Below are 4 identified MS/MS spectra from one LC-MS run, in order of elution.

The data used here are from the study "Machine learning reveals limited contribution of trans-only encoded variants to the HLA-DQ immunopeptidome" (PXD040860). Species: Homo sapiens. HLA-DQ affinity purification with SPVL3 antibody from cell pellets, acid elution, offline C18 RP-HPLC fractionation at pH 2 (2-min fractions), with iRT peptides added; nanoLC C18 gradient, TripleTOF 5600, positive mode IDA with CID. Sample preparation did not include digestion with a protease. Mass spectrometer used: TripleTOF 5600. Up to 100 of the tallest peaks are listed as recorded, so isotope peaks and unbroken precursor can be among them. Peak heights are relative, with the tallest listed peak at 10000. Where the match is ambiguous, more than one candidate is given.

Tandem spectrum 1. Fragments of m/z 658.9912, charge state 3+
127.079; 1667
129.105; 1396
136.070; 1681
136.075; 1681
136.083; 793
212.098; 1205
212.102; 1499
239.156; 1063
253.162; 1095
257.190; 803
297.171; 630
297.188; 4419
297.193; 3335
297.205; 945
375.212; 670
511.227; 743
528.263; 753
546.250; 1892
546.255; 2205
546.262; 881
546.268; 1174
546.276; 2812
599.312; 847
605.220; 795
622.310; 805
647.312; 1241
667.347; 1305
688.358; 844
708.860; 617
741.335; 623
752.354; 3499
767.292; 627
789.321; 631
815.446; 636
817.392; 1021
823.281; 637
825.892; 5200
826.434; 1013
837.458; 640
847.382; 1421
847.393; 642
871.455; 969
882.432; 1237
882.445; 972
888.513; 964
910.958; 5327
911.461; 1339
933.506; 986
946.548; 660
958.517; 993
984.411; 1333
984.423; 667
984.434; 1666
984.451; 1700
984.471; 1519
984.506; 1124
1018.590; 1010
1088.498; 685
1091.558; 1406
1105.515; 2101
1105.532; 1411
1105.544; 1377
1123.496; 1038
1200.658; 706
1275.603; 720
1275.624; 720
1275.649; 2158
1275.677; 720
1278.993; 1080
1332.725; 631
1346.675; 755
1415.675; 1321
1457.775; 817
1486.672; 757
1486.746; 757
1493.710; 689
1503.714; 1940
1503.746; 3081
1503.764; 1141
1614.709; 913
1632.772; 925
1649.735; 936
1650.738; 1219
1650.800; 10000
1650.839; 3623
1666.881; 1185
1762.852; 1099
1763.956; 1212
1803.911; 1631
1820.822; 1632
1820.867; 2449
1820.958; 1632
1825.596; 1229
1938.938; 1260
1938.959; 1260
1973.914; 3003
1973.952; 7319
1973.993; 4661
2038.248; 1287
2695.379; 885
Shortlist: {"GPGLFSYIRHWDQNER": "99%"}
PTMs: none | Error: +1.1 ppm | Source protein: Amino acid transporter heavy chain SLC3A2 (SLC3A2, P08195) | Order not shown by the fragments: G1-P2, Y7-R9, W11-D12, Q13-R16
Assignments:
- y_12+, 1650.80
- y_14++, 910.96
- y_12++, 825.89
- y_11++, 752.35
- y_14+, 1820.87
- y_11+, 1503.71
- immonium Y, 136.08
- b_3+, 212.10
- y_6+, 847.38
- y_14++ iso1, 911.46
- y_13++, 882.43
- y_8-NH3+, 1123.50
- y_12-H2O+, 1632.77
- y_4+, 546.26
- y_11-NH3+, 1486.67
- y_4-H2O+, 528.26
- y_7+, 984.42
- y_10++, 708.86

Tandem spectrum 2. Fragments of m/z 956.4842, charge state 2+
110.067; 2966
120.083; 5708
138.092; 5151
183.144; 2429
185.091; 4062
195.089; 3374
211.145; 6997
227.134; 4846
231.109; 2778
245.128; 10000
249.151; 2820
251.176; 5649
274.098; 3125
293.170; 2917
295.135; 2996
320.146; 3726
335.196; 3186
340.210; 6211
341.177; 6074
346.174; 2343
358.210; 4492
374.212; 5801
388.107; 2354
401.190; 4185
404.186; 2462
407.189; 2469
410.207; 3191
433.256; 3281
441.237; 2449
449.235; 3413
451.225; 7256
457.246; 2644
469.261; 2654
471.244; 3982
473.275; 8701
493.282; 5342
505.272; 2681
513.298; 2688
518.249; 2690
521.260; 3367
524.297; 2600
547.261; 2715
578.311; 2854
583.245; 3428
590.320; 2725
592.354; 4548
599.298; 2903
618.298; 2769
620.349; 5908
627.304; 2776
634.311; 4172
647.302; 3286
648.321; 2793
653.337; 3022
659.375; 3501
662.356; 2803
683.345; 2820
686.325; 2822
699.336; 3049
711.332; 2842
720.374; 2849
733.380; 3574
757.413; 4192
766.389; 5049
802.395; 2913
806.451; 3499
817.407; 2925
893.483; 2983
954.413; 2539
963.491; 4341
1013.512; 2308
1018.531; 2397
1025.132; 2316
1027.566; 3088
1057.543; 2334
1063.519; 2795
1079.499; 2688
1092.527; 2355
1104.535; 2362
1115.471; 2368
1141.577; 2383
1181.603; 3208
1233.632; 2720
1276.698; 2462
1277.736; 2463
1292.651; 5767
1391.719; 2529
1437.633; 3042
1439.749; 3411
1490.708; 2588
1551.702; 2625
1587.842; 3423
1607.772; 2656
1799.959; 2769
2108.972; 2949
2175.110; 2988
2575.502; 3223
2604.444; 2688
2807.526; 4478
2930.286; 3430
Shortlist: {"FPIYVWSSKTETVEEP": "90%"}
PTMs: none | Error: +12.4 ppm | Source protein: Endoplasmin (HSP90B1, P14625) | Order not shown by the fragments: F1-P2, S8-T12, V13-P16
Assignments:
- b_2+, 245.13
- b_3-H2O+, 340.21
- b_5+, 620.35
- y_11+, 1292.65
- immonium F, 120.08
- a_4+, 493.28
- a_5+, 592.35
- b_3+, 358.21
- b_6+, 806.45
- b_12+, 1439.75
- b_4+, 521.26
- b_7+, 893.48
- b_12++, 720.37
- b_12-H2O++, 711.33
- y_12+, 1391.72

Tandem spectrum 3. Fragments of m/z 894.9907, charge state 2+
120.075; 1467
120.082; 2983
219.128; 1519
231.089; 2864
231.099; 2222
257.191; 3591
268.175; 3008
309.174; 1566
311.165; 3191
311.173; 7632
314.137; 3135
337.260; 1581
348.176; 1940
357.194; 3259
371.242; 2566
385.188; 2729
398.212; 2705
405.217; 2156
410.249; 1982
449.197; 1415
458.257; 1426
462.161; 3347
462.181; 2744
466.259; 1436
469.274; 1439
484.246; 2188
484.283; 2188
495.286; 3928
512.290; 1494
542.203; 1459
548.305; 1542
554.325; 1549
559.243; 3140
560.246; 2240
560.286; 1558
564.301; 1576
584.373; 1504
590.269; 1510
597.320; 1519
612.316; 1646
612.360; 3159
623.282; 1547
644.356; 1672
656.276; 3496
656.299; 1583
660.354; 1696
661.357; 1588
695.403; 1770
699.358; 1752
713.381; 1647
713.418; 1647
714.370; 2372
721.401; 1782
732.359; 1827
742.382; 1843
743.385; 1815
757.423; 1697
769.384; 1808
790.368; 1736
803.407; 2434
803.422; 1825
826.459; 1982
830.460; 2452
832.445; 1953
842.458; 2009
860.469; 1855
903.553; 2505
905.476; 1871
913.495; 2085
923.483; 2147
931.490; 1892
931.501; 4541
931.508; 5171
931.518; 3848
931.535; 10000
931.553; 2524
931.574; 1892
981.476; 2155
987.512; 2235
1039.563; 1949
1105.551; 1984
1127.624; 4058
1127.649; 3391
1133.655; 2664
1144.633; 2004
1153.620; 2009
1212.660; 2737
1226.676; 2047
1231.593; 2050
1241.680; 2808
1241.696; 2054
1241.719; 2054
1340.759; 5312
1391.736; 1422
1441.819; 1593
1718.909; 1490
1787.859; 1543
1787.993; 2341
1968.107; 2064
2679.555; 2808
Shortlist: {"KPGMVVTFAPVNVTTEV": "99%"}
PTMs: none | Error: +9.9 ppm | Order not shown by the fragments: K1-V6, P10-V11, T15-V17
Assignments:
- b_13+, 1340.76
- b_9+, 931.51
- b_11+, 1127.62
- b_5-H2O+, 495.29
- b_6+, 612.36
- immonium F, 120.08
- b_12+, 1241.68
- b_9-H2O+, 913.50
- b_8-H2O+, 842.46
- y_3+, 348.18
- b_8+, 860.47
- b_14++, 721.40
- b_7-H2O+, 695.40
- b_7+, 713.42
- b_12-H2O++, 612.32
- b_14+, 1441.82
- b_11++, 564.30
- y_5+, 548.31
- b_9++, 466.26

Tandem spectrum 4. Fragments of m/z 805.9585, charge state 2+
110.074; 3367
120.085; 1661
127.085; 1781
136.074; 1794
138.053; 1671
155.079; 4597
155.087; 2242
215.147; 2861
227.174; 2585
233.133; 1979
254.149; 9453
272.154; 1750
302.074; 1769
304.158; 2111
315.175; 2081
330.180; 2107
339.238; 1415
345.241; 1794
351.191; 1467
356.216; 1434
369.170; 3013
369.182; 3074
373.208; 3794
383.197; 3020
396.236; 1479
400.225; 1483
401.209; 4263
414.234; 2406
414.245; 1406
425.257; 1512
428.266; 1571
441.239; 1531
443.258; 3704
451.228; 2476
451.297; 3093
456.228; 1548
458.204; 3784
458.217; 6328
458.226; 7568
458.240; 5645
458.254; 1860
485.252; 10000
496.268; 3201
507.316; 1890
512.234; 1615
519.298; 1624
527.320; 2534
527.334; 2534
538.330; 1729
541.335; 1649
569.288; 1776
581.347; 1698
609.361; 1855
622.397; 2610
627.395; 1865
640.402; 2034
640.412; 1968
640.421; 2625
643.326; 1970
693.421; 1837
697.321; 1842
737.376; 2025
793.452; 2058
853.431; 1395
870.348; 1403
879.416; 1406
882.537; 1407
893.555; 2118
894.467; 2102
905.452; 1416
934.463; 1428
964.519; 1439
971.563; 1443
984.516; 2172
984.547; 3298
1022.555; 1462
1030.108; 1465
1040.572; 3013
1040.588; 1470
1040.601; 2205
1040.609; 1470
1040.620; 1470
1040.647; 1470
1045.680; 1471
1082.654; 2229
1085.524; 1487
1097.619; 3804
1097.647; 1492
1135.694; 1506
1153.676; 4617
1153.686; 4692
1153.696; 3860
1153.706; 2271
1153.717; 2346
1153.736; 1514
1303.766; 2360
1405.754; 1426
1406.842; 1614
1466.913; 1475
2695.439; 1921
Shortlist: {"ASLELLEGKVLPGVDA": "99%"}
PTMs: none | Error: +6.1 ppm | Source protein: Phosphoglycerate kinase 1 (PGK1, P00558) | Order not shown by the fragments: A1-L3, G8-V10, P12-G13, D15-A16
Assignments:
- b_3-H2O+, 254.15
- y_5+, 458.23
- b_11+, 1153.69
- b_4+, 401.21
- y_11+, 1097.62
- a_4+, 373.21
- int SLEL, 443.26
- y_10+, 984.55
- b_5-H2O+, 496.27
- int PGVD, 369.18
- b_4-H2O+, 383.20
- int EGKV, 414.23
- b_10+, 1040.60
- y_3+, 304.16
- int EGK, 315.18
- b_6+, 627.40
- b_6-H2O+, 609.36
- b_3+, 272.15
- b_14+, 1406.84
- y_9++, 428.27
- b_11-H2O+, 1135.69
- b_10-H2O+, 1022.56
- int LEL, 356.22